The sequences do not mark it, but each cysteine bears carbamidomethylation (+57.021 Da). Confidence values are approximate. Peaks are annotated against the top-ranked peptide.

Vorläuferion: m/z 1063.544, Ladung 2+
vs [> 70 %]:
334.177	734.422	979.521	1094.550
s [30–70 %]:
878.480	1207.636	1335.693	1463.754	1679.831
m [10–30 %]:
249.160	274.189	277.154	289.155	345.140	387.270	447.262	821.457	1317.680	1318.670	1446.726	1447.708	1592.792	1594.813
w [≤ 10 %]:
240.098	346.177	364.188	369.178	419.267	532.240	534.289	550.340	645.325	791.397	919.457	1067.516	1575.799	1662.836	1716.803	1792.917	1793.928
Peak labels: 274.189 is y2, 387.270 is y3, 550.340 is y4, 734.422 is y6, 821.457 is y7, 878.480 is y8, 979.521 is y9, 1094.550 is y10, 1207.636 is y11, 1335.693 is y12, 1463.754 is y13, 1592.792 is y14, 1679.831 is y15, 1792.917 is y16, 334.177 is b3, 447.262 is b4, 534.289 is b5, 791.397 is b7, 919.457 is b8, 1317.680 is y12-18, 1318.670 is y12-17, 1446.726 is y13-17, 645.325 is b6-18, 419.267 is a4, 249.160 is internal YL-28, 277.154 is internal YL, 345.140 is internal SEQ, 346.177 is internal YLS-18, 364.188 is internal YLS, 1793.928 is y16 isotope
Candidate sequences:
  AVYLSEQQLDTGSPSYIVR 99%
Bond coverage: 14 of 18 | From protein: Arylphorin-like (LOC113516215, A0ABM3N0F0) | Residues: 483-501 | Protein's organism: Galleria mellonella | Peptide ends: one end was not made by the enzyme | Stretches of unproven order: A1-Y3, P14-S15, V18-R19

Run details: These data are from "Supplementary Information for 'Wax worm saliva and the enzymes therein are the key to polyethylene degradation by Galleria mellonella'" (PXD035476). The sample was taken from Galleria mellonella. Enzyme used for proteolysis: trypsin. MS/MS acquired on Q Exactive HF.